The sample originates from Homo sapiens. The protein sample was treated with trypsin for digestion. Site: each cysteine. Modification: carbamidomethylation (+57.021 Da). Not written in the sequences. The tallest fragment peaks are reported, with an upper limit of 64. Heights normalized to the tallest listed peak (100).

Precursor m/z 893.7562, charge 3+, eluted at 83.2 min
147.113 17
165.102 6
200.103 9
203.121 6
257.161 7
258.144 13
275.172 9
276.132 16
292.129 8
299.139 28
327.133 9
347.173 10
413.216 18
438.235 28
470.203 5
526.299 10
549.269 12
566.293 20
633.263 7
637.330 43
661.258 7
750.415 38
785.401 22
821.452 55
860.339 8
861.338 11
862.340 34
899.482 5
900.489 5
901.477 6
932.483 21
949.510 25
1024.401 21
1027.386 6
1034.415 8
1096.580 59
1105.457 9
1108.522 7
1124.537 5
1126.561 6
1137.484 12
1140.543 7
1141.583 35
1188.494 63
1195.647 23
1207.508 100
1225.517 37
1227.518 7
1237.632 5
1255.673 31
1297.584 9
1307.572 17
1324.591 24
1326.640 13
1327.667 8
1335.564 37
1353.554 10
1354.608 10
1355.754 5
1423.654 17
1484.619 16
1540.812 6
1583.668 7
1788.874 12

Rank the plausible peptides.
YYGGGYGSTQATFMVFQALAQYQK 99%

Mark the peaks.
y1+ (147.113); y2+ (275.172); y3+ (438.235); y4+ (566.293); y5+ (637.330); y6+ (750.415); y7+ (821.452); y8+ (949.510); y9+ (1096.580); y10+ (1195.647); b2+ (327.133); b6+ (661.258); b10+ (1034.415); b11+ (1105.457); b14+ (1484.619); y2-H2O+ (257.161); y2-NH3+ (258.144); y4-NH3+ (549.269); y8-NH3+ (932.483); b12-H2O+ (1188.494); b13-H2O+ (1335.564); a2+ (299.139); a6+ (633.263); internal QA (200.103); internal FQ (276.132); internal QY (292.129); internal FQA (347.173)

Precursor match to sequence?
The calculated m/z is 893.7565, so the error is -0.3 ppm.

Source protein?
Complement C3 (C3, P01024), residues 1261 to 1284; number of other genes with the same peptide: 1.

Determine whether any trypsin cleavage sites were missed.
The peptide contains none.

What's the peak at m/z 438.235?
The ion y3+ gives the peak at m/z 438.235; it corresponds to the last 3 residues (YQK), charge 1+.